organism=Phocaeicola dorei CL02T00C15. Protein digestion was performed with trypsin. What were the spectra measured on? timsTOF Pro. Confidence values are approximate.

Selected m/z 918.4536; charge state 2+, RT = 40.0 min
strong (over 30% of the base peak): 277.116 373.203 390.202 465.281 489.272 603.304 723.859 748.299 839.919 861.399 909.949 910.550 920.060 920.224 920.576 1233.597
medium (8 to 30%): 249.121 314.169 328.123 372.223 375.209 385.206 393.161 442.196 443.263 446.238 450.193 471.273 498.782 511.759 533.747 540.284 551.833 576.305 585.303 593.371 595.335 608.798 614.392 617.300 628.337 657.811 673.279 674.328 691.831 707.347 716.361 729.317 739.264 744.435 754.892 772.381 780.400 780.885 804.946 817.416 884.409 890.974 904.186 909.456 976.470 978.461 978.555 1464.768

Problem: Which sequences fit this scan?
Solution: EFIVNPYDDEKLPEK
How sure: 99%

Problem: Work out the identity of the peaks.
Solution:
249.121  a_2
277.116  b_2
373.203  y_3
390.202  b_3
489.272  b_4
585.303  b_5-H2O
603.304  b_5
608.798  y_10-NH3^2
614.392  y_5
617.300  y_10^2
674.328  y_11^2
723.859  y_12^2
772.381  b_13-NH3^2
780.400  y_13^2
780.885  b_13^2
909.456  p-H2O^2
909.949  p-NH3^2
978.461  b_8
1233.597  y_10

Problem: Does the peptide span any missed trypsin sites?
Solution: 1, namely after K11.

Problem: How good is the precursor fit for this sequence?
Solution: That is an error of -3.4 ppm, since the calculated m/z is 918.4567.